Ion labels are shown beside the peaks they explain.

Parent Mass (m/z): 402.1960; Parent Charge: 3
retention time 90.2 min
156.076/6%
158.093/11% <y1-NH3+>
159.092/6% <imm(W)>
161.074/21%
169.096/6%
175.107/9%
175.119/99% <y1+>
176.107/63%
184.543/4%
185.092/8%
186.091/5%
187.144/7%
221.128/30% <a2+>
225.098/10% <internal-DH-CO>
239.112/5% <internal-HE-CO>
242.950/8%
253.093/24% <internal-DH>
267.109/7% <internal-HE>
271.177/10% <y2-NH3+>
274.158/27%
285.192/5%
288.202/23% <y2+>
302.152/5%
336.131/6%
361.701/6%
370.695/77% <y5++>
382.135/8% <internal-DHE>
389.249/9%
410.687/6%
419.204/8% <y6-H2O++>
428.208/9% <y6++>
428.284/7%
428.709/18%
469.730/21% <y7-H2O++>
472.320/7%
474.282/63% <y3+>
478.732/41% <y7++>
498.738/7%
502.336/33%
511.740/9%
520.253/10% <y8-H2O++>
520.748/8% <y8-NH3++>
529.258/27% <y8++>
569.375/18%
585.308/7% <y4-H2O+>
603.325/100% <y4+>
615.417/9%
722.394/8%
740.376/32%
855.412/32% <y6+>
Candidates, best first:
#1 FTTDHEWLR (almost certain)
Theoretical neutral mass: 1203.5673 Da | Precursor error: -0.9 ppm | Bond coverage: 8 of 8 | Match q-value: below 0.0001 | Source protein: Glycine cleavage system H protein 1 (gcvH1, Q9I136) | Position in protein: 6-14 | Organism: Pseudomonas aeruginosa | Measured neutral mass: 1203.566 Da | Order not shown by the fragments: none

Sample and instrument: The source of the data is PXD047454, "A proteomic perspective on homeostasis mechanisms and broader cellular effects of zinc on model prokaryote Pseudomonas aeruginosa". The biological material was derived from Pseudomonas aeruginosa PAO1. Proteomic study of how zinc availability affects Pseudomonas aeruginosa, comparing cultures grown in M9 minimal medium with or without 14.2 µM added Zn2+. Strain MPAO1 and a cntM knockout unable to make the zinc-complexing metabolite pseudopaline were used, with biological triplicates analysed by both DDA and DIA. Experimental condition: material: cells; medium: M9 minimal medium; time: 16 h (mid-log phase). Proteins were subjected to digestion with trypsin. Data were collected on Q Exactive.